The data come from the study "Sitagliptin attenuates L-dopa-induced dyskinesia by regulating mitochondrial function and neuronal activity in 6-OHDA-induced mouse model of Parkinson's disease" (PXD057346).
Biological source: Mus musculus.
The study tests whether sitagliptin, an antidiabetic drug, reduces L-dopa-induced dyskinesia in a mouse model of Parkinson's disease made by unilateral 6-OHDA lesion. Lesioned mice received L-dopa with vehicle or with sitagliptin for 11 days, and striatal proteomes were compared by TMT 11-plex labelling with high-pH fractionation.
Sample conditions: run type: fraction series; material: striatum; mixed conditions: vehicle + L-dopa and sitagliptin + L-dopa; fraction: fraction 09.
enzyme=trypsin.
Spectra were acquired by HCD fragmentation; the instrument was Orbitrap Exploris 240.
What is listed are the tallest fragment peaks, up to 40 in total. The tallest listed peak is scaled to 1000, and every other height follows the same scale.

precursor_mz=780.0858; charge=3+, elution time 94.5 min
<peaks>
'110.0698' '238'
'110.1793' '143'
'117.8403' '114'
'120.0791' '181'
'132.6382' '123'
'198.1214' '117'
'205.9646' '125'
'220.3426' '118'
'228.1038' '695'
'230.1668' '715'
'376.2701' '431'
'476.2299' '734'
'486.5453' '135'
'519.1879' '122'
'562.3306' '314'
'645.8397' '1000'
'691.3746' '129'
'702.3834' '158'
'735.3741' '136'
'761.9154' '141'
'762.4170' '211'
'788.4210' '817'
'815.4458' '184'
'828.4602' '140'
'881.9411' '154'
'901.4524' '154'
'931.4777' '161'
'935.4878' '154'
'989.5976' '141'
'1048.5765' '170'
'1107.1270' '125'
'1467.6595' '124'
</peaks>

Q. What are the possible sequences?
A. (tmt)-MN(deam)GK(tmt)VWDLFPEADK(tmt)
Match probability: 0.98

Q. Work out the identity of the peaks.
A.
y(1)	376.2701
y(3)	562.3306
y(4)	691.3746
y(5)	788.4210
y(6)	935.4878
y(7)	1048.5765
b(2)	476.2299
b(7)^2+	645.8397
b(8)^2+	702.3834
b(10)-H2O^2+	815.4458
Imm-F	120.0791
cleaved tag	230.1668

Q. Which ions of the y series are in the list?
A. y1, y3, y4, y5, y6 and y7.